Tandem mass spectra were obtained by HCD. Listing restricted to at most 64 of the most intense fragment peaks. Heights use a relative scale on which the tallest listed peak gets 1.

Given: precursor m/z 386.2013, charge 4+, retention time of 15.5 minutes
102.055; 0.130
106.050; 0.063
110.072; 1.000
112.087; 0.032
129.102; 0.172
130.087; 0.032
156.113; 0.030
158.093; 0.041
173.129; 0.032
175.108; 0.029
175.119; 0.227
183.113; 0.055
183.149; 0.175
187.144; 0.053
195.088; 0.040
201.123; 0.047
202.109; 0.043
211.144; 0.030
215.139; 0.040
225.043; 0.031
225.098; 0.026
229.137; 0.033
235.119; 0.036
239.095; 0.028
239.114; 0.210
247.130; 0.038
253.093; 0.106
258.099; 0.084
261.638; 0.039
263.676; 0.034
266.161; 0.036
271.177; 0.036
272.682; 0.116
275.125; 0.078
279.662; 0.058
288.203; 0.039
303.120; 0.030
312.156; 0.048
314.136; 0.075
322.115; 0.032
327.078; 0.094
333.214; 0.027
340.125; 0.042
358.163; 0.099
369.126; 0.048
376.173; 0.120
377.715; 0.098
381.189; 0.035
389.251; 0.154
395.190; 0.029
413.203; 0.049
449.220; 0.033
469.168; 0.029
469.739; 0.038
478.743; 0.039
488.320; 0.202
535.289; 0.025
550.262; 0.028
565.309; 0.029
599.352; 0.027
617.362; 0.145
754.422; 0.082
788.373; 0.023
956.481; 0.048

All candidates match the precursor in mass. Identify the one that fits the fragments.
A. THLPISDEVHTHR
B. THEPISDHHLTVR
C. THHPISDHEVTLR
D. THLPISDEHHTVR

C, which is THHPISDHEVTLR.

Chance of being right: 99%
What each peak is:
- y1, 175.119
- y2, 288.203
- y3, 389.251
- y4, 488.320
- y5, 617.362
- y6, 754.422
- y6^2, 377.715
- y8, 956.481
- y8^2, 478.743
- y9^2, 535.289
- b2, 239.114
- b3, 376.173
- b7, 788.373
- y1-NH3, 158.093
- y2-NH3, 271.177
- y5-H2O, 599.352
- y8-H2O^2, 469.739
- b3-H2O, 358.163
- int(IS-CO), 173.129
- int(IS-H2O), 183.113
- int(PI-CO), 183.149
- int(TL-CO), 187.144
- int(IS), 201.123
- int(PI), 211.144
- int(TL), 215.139
- int(DH-CO), 225.098
- int(HP), 235.119
- int(HH-CO), 247.130
- int(DH), 253.093
- int(HH), 275.125
- int(SDH-H2O), 322.115
- int(SDH), 340.125
- int(PISD), 413.203
- int(SDHE), 469.168
- int(PISDH), 550.262
- E immonium, 102.055
- H immonium, 110.072
- R-NH3 immonium, 112.087